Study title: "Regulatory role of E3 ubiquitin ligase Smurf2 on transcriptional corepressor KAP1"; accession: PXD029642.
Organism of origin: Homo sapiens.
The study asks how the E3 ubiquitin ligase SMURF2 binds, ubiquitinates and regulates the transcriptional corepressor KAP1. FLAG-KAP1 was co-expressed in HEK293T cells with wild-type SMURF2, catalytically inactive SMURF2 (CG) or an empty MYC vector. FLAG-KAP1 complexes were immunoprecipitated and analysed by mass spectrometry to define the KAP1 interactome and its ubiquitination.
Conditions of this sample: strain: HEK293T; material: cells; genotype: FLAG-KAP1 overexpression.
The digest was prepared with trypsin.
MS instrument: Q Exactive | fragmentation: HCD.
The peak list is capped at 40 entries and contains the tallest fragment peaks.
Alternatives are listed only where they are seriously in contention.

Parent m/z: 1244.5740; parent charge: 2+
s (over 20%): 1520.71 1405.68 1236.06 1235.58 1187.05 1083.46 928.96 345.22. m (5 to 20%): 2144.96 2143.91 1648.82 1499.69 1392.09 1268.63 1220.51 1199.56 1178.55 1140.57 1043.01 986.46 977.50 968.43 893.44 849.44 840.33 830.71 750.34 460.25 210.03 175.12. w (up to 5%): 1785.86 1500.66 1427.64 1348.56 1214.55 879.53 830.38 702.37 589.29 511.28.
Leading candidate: DC[Carbamidomethyl]QLN[Deamidated]AHKDHQYQFLEDAVR 99%
Calculated mass: 2487.1237 Da | Bonds covered: 17 of 19 | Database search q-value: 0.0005 | Protein: Transcription intermediary factor 1-beta (TRIM28, Q13263) | Position in protein: 231-250 | Species: Homo sapiens | Residues the ladder does not order: C2-Q3, A18-V19
Ion assignments: 175.12 y1; 345.22 y3; 460.25 y4; 589.29 y5; 702.37 y6; 849.44 y7; 977.50 y8; 1140.57 y9; 1268.63 y10; 1405.68 y11; 1520.71 y12; 1648.82 y13; 1785.86 y14; 893.44 y14²⁺; 928.96 y15²⁺; 986.46 y16²⁺; 1043.01 y17²⁺; 1187.05 y19²⁺; 840.33 b7; 968.43 b8; 1083.46 b9; 1220.51 b10; 1348.56 b11; 2143.91 b17; 1178.55 y19-NH3²⁺; 1236.06 precursor-NH3²⁺